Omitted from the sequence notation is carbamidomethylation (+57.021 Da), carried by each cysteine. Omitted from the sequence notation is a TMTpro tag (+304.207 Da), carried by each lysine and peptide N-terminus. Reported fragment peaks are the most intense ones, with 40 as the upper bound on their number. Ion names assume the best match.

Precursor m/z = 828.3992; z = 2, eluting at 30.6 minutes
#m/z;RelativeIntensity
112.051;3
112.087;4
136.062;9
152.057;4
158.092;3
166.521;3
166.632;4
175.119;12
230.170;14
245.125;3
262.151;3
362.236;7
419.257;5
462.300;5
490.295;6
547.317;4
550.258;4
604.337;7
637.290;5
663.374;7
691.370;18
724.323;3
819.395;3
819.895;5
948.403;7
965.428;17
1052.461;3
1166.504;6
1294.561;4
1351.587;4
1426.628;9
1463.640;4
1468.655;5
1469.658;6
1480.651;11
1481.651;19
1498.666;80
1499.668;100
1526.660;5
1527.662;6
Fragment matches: [(175.119, "y1 +R"), (262.151, "y2 +S"), (550.258, "y6"), (637.290, "y7 +S"), (724.323, "y8 +S"), (965.428, "y11 +PGS"), (1052.461, "y12 +S"), (1166.504, "y14 +GG"), (1294.561, "y16 +GA"), (362.236, "b1 +G"), (419.257, "b2 +G"), (490.295, "b3 +A"), (547.317, "b4 +G"), (604.337, "b5 +G"), (691.370, "b6 +S"), (158.092, "y1-NH3"), (245.125, "y2-NH3"), (948.403, "y11-NH3"), (462.300, "a3"), (663.374, "a6"), (819.395, "precursor-H2O++"), (112.087, "imm. R-NH3"), (819.895, "precursor-H2O++ isotope")]
Best hit: GGAGGSPGSSSGSGSSR (0.99)
Elemental formula: C57[13C]7H107N21[15N]2O28
Calculated mass: 1654.7831 Da
Mass error: +0.4 ppm
Organism: Homo sapiens

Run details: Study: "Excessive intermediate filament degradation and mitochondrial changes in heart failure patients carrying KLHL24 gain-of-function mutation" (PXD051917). Taxonomy: Homo sapiens. The protease used was trypsin. Tandem mass spectra were obtained on Orbitrap Exploris 480 by means of HCD fragmentation.